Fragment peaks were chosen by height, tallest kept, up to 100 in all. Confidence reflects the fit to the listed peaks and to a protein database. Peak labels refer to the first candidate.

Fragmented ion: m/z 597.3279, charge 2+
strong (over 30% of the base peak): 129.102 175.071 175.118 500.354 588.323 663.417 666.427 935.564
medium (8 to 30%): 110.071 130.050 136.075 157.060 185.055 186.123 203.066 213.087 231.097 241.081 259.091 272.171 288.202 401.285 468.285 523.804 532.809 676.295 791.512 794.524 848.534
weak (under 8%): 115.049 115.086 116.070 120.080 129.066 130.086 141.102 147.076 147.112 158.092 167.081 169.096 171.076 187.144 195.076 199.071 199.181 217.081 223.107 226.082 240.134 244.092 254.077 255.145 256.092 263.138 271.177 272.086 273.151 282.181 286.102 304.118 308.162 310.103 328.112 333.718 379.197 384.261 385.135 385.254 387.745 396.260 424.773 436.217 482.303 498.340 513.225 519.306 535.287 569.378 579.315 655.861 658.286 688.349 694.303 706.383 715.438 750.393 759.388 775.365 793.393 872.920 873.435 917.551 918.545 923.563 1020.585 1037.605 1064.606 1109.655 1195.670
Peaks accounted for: 175.118 -> y1, 288.202 -> y2, 401.285 -> y3, 500.354 -> y4, 663.417 -> y5, 791.512 -> y6, 396.260 -> y6 2+, 848.534 -> y7, 424.773 -> y7 2+, 935.564 -> y8, 468.285 -> y8 2+, 1064.606 -> y9, 532.809 -> y9 2+, 259.091 -> b2, 694.303 -> b6, 158.092 -> y1-NH3, 271.177 -> y2-NH3, 384.261 -> y3-NH3, 387.745 -> y6-NH3 2+, 917.551 -> y8-H2O, 918.545 -> y8-NH3, 523.804 -> y9-H2O 2+, 241.081 -> b2-H2O, 328.112 -> b3-H2O, 385.135 -> b4-H2O, 513.225 -> b5-H2O, 676.295 -> b6-H2O, 775.365 -> b7-H2O, 231.097 -> a2, 588.323 -> precursor-H2O 2+, 186.123 -> internal GK, 199.071 -> internal ES-H2O, 217.081 -> internal ES, 263.138 -> internal YV, 436.217 -> internal SGKY, 136.075 -> Imm-Y
Plausible peptides:
- EESGKYVLIR	0.99
Modified residues: none
Formula: C53H88N14O17
Mass error: -3.3 ppm
Cleavages seen: 9 of 9
Probably co-isolated: DSSSTDSANEKPALIPR, charge 3, m/z 596.63; its peaks: 203.066 -> b2, 272.171 -> y2, 385.254 -> y3, 498.340 -> y4, 569.378 -> y5, 666.427 -> y6, 794.524 -> y7, 923.563 -> y8, 1037.605 -> y9, 1195.670 -> y11

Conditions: Enzymatic digestion was performed using trypsin. Instrument and fragmentation method: Orbitrap Exploris 480, HCD.